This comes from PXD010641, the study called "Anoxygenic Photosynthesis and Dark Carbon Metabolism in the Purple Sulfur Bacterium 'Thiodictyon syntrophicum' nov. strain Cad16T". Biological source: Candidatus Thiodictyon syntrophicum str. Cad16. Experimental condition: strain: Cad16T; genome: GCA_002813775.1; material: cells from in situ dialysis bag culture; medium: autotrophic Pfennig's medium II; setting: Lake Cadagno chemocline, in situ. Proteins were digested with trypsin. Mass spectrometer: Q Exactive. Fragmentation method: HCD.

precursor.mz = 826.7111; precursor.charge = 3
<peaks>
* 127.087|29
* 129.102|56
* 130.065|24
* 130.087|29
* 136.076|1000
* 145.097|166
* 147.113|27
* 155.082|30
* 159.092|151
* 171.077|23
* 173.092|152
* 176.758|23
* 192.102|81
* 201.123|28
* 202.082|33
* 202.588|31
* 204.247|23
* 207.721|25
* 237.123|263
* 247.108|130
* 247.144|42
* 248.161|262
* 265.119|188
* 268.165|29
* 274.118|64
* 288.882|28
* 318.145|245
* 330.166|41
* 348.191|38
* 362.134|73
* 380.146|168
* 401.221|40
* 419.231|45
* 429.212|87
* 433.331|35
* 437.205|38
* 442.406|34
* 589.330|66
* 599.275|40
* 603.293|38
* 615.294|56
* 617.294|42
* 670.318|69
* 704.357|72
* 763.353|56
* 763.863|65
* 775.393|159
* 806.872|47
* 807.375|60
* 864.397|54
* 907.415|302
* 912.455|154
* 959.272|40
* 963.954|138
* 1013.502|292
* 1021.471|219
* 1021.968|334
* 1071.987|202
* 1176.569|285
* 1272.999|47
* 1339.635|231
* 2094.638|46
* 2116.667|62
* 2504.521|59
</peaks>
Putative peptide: ATYTDLSNSWYYTHADNNITK
Match probability: 99%
PTMs: none
Calculated monoisotopic mass: 2477.1135 Da
Error: -0.8 ppm
Matched intensity: 83%
Cleavages seen: 16 of 20
From protein: OmpA-like domain-containing protein (THSYN_05430, A0A2K8U4C5)
Protein's organism: Candidatus Thiodictyon
Observed mass: 2477.111 Da
Order taken from the database: A1-T2, S7-N8, N17-I19
Ion assignments:
<peaks>
* 127.087|29 ?
* 129.102|56 y1-H2O
* 130.065|24 ?
* 130.087|29 y1-NH3
* 136.076|1000 Imm-Y
* 145.097|166 a2
* 147.113|27 y1
* 155.082|30 b2-H2O
* 159.092|151 Imm-W
* 171.077|23 ?
* 173.092|152 b2
* 176.758|23 ?
* 192.102|81 ?
* 201.123|28 int(LS)
* 202.082|33 int(SN)
* 202.588|31 ?
* 204.247|23 ?
* 207.721|25 ?
* 237.123|263 int(TY-CO)
* 247.108|130 int(TY-H2O)
* 247.144|42 ?
* 248.161|262 y2
* 265.119|188 int(TY)
* 268.165|29 ?
* 274.118|64 int(SW)
* 288.882|28 ?
* 318.145|245 b3-H2O
* 330.166|41 int(TDL)
* 348.191|38 ?
* 362.134|73 int(YTD-H2O)
* 380.146|168 int(YTD)
* 401.221|40 ?
* 419.231|45 ?
* 429.212|87 ?
* 433.331|35 ?
* 437.205|38 b4
* 442.406|34 ?
* 589.330|66 y5
* 599.275|40 ?
* 603.293|38 ?
* 615.294|56 ?
* 617.294|42 ?
* 670.318|69 y11(2+)
* 704.357|72 y6
* 763.353|56 y12(2+)
* 763.863|65 ?
* 775.393|159 y7
* 806.872|47 y13(2+)
* 807.375|60 y13(2+) isotope
* 864.397|54 ?
* 907.415|302 y15(2+)
* 912.455|154 y8
* 959.272|40 ?
* 963.954|138 y16(2+)
* 1013.502|292 y9
* 1021.471|219 y17(2+)
* 1021.968|334 y17(2+) isotope
* 1071.987|202 y18(2+)
* 1176.569|285 y10
* 1272.999|47 ?
* 1339.635|231 y11
* 2094.638|46 ?
* 2116.667|62 ?
* 2504.521|59 ?
</peaks>